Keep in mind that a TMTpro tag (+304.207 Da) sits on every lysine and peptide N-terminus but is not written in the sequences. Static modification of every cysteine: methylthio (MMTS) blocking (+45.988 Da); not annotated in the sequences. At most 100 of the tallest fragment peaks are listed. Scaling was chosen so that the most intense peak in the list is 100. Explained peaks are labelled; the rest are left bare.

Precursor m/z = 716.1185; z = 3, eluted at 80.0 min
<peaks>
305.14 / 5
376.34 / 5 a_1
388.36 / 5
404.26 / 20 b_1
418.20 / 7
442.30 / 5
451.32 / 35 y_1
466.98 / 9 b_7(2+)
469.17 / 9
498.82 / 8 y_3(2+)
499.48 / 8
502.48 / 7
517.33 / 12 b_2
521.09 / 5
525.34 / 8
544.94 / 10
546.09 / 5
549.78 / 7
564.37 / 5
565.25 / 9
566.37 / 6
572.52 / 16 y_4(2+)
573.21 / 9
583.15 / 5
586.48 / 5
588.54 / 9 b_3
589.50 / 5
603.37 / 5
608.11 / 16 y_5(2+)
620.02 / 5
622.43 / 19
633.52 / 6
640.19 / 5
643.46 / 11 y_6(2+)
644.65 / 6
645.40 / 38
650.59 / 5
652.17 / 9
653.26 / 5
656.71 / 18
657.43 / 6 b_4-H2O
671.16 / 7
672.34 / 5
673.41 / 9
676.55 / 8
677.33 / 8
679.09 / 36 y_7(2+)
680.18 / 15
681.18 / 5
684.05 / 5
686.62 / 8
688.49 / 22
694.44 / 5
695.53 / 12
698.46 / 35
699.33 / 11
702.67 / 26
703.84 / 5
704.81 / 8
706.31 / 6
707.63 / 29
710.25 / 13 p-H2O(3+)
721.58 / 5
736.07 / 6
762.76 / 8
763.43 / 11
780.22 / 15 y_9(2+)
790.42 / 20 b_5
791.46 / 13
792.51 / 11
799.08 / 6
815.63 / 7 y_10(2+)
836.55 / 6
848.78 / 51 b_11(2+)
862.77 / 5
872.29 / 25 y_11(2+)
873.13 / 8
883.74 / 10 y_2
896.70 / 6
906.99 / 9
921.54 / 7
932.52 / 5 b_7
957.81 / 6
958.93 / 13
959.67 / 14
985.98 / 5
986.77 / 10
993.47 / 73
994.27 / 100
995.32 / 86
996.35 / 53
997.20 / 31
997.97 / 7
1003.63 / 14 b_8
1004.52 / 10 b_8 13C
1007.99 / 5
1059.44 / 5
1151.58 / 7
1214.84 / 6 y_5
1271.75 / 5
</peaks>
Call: VLASDAAAFLKK
Conf.: very strong, 99%
Could also be: -
Calculated mass: 2145.3343 Da
Precursor mass error: -0.3 ppm
Matched intensity: 26%
From protein: Epidermal growth factor receptor substrate 15 (EPS15, P42566)
Protein positions: 34-45
Species: Homo sapiens
Measured neutral mass: 2145.334 Da

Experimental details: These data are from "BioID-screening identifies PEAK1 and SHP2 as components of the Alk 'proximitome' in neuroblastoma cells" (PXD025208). Taxonomy: Homo sapiens. enzyme=trypsin. Data were collected with CID fragmentation on Orbitrap Fusion Lumos. Expect fragment mass errors of up to 0.5 m/z.